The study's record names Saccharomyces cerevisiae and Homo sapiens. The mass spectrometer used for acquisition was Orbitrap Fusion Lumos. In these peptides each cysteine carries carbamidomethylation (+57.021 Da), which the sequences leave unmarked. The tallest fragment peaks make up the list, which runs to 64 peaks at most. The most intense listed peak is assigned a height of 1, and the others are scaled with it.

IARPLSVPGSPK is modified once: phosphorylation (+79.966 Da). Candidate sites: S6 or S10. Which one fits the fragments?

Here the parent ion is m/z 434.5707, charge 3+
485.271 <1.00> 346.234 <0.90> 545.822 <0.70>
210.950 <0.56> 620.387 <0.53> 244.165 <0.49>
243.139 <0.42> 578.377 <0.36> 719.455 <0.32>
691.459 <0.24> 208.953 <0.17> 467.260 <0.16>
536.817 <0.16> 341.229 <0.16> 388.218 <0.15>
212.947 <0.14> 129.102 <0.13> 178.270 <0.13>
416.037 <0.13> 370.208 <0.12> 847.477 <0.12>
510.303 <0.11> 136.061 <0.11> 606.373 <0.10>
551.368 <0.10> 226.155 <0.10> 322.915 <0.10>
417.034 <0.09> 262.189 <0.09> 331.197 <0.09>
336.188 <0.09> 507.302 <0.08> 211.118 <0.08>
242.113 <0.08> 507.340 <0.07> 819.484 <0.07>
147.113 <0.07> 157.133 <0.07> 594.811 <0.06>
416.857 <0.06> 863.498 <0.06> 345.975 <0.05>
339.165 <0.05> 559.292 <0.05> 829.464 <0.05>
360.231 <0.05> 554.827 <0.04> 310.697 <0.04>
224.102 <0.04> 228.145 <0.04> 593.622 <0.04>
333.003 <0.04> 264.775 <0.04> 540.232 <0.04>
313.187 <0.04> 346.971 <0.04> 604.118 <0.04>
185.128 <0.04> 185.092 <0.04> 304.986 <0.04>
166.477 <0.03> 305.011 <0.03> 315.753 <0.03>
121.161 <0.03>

The fragment evidence, y5++ at 243.139, y4 at 388.218 and y5 at 485.271, agrees with S6 but not with S10. It sits on S6: IARPLS(ph)VPGSPK.

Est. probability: 99%
Matched peaks: 485.271 is y5, 545.822 is y11-H3PO4++, 620.387 is b6-H3PO4, 244.165 is y2, 243.139 is y5++, 719.455 is b7-H3PO4, 467.260 is y5-H2O, 341.229 is b3, 388.218 is y4, 129.102 is y1-H2O, 370.208 is y4-H2O, 510.303 is y10-H3PO4++, 551.368 is b5, 226.155 is y2-H2O, 331.197 is y3, 242.113 is PGS internal, 147.113 is y1, 157.133 is a2, 594.811 is y11++, 863.498 is y9-H3PO4, 339.165 is PGSP internal, 559.292 is y10++, 360.231 is b7-H3PO4++, 310.697 is b6-H3PO4++, 224.102 is PGS-H2O internal, 228.145 is AR internal, 313.187 is y3-H2O, 185.128 is b2, 185.092 is SP internal